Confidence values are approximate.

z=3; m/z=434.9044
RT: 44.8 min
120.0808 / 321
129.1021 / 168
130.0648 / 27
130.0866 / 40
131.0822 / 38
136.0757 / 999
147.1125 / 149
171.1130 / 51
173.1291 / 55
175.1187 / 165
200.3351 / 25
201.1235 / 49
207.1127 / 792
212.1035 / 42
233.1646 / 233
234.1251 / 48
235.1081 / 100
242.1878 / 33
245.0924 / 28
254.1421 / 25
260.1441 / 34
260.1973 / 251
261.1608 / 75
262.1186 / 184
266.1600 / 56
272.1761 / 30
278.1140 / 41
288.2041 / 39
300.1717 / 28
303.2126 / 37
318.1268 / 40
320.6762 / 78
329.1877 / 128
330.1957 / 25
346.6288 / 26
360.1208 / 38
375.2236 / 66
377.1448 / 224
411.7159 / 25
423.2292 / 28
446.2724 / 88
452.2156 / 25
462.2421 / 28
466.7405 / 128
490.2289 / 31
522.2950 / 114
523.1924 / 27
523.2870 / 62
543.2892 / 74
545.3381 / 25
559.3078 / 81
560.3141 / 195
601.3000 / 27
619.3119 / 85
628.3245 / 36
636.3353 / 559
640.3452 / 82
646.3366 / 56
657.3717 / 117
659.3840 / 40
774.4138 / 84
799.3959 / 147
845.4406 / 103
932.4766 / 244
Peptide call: KMWLSPNGTIR
How sure: very strong
Monoisotopic mass: 1301.6914 Da
Precursor mass error: -0.0 ppm
Intensity explained: 18%
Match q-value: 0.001
Neutral mass: 1301.691 Da
Order taken from the database: K1-M2, W3-L4, G8-T9
Annotation: y1 at 175.1187; b2 at 260.1441; y2 at 288.2041; y6-NH3++ at 320.6762; y6++ at 329.1877; y4 at 446.2724; y9++ at 522.2950; y5-NH3 at 543.2892; b4 at 559.3078; y5 at 560.3141; b5-H2O at 628.3245; y6-NH3 at 640.3452; b5 at 646.3366; y6 at 657.3717

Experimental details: Proteolysis was carried out with trypsin. The instrument was Q Exactive HF.